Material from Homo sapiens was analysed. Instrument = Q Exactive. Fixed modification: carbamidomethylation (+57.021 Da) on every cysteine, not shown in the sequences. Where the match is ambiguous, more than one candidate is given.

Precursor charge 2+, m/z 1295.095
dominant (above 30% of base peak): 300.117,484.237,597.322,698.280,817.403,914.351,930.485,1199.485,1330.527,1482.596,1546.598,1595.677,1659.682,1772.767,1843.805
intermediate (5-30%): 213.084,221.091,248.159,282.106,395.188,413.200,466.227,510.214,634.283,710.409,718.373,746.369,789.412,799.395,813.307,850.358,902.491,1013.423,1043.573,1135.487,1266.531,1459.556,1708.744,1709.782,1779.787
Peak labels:
m/z 248.159: y2
m/z 510.214: y4
m/z 698.280: y6
m/z 813.307: y7
m/z 914.351: y8
m/z 1013.423: y9
m/z 1199.485: y11
m/z 1330.527: y12
m/z 1459.556: y13
m/z 1546.598: y14
m/z 1659.682: y15
m/z 1772.767: y16
m/z 1843.805: y17
m/z 221.091: b2
m/z 746.369: b7
m/z 817.403: b8
m/z 930.485: b9
m/z 1043.573: b10
m/z 634.283: y6-CH4SO
m/z 850.358: y8-CH4SO
m/z 1135.487: y11-CH4SO
m/z 1266.531: y12-CH4SO
m/z 1482.596: y14-CH4SO
m/z 1595.677: y15-CH4SO
m/z 1779.787: y17-CH4SO
m/z 799.395: b8-H2O
m/z 718.373: a7
m/z 789.412: a8
m/z 902.491: a9
m/z 213.084: int. PD
m/z 282.106: int. PDS-H2O
m/z 300.117: int. PDS
m/z 413.200: int. LPDS
m/z 484.237: int. PDSLA
m/z 597.322: int. PDSLAI
Top candidate: YGLPDSLAILSEMGEVTDGMM(+15.99)DTK (fairly high) or YGLPDSLAILSEMGEVTDGM(+15.99)MDTK (very low)
The doubt is over which residue is modified.
Molecular formula: C109H177N25O41S3
Theoretical neutral mass: 2588.1696 Da
Source protein: PAT complex subunit CCDC47 (CCDC47, Q96A33)
Protein positions: 293-316
Neutral mass: 2588.175 Da
Order not shown by the fragments: Y1-G2, L3-L7, G14-E15, G19-M20, M21-D22, T23-K24